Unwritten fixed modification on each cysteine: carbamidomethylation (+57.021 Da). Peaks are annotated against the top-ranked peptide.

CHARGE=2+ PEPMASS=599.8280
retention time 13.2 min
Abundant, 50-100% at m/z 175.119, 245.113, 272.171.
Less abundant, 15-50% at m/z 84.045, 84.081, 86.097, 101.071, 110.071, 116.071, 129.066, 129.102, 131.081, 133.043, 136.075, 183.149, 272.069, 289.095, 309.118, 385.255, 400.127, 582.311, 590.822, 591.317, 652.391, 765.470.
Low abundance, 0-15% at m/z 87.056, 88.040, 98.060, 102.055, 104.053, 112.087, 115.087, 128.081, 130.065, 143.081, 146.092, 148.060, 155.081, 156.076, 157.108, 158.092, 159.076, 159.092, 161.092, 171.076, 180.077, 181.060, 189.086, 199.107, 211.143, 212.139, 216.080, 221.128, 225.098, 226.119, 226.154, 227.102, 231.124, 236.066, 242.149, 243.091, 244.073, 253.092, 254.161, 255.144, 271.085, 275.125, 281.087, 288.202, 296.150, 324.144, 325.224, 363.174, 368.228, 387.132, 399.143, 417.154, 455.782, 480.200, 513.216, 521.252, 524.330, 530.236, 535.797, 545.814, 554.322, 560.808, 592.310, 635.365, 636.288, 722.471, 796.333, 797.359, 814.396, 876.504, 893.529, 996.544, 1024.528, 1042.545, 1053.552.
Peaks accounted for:
  175.12 y1 +R
  288.20 y2 +L
  385.26 y3 +P
  455.78 y7^2+
  535.80 y8^2+ +C
  289.10 b2 +QC
  417.15 b3 +Q
  530.24 b4 +L
  814.40 b6 +QR
  1024.53 b8 +PL
  157.11 y1-18
  158.09 y1-17
  368.23 y3-17
  524.33 y4-17
  652.39 y5-17
  765.47 y6-17
  893.53 y7-17
  1053.55 y8-17
  271.09 b2-18
  272.07 b2-17
  399.14 b3-18
  400.13 b3-17
  513.22 b4-17
  101.07 a1
  996.54 a8
  590.82 prec-18^2+
  591.32 prec-17^2+
  84.05 imm(Q-17)
  86.10 imm(L/I)
  112.09 imm(R-17)
  133.04 imm(C(cam))
Sequence: QCQLQRPLR (very strong)
Modifications: only the fixed ones
Elemental formula: C49H87N19O14S
Theoretical neutral mass: 1197.6401 Da
Share of listed intensity explained: 41%
From protein: Endosialin (CD248, Q9HCU0)
Protein's organism: Homo sapiens
Measured neutral mass: 1197.641 Da
Order not fixed by the main ion series: Q5-R6

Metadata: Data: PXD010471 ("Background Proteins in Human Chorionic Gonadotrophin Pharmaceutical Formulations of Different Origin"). The sample analysed here came from Homo sapiens. The peptides come from proteins digested with trypsin. Acquired on Q Exactive with HCD.